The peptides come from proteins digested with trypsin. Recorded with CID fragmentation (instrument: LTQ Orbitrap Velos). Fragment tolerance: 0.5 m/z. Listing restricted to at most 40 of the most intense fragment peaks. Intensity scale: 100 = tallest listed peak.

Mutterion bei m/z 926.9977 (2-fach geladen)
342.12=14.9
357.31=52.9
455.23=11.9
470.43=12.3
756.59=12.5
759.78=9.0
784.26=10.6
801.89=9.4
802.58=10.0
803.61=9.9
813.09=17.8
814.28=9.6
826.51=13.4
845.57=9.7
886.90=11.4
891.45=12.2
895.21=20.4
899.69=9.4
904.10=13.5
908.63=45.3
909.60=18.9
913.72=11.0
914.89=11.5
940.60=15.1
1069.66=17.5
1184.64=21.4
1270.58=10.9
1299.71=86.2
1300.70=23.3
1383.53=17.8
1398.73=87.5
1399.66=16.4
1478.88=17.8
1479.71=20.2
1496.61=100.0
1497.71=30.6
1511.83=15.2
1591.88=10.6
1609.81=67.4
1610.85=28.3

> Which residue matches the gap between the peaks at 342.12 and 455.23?
Delta = 113.11; match: leucine or isoleucine (L/I) (residue mass 113.08).

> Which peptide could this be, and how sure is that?
EVLIVDDENNELILPK
Conf.: 99%

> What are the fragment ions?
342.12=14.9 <b3+>
357.31=52.9 <y3+>
455.23=11.9 <b4+>
470.43=12.3 <y4+>
756.59=12.5 <y13++>
759.78=9.0 <unassigned>
784.26=10.6 <unassigned>
801.89=9.4 <unassigned>
802.58=10.0 <unassigned>
803.61=9.9 <unassigned>
813.09=17.8 <y14++>
814.28=9.6 <unassigned>
826.51=13.4 <y7+>
845.57=9.7 <unassigned>
886.90=11.4 <unassigned>
891.45=12.2 <unassigned>
895.21=20.4 <unassigned>
899.69=9.4 <unassigned>
904.10=13.5 <unassigned>
908.63=45.3 <unassigned>
909.60=18.9 <unassigned>
913.72=11.0 <unassigned>
914.89=11.5 <unassigned>
940.60=15.1 <y8+>
1069.66=17.5 <y9+>
1184.64=21.4 <y10+>
1270.58=10.9 <b11+>
1299.71=86.2 <y11+>
1300.70=23.3 <y11+ 13C>
1383.53=17.8 <unassigned>
1398.73=87.5 <y12+>
1399.66=16.4 <y12+ 13C>
1478.88=17.8 <unassigned>
1479.71=20.2 <b13-NH3+>
1496.61=100.0 <b13+>
1497.71=30.6 <b13+ 13C>
1511.83=15.2 <y13+>
1591.88=10.6 <b14-H2O+>
1609.81=67.4 <b14+>
1610.85=28.3 <b14+ 13C>

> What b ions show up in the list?
b3, b4, b11, b13 and b14.

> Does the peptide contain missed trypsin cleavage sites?
Missed cleavages: none.

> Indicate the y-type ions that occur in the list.
y3, y4, y7, y8, y9, y10, y11, y12, y13 and y14.

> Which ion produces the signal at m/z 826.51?
m/z 826.51, ion y7+, the last 7 residues (NELILPK), charge 1+.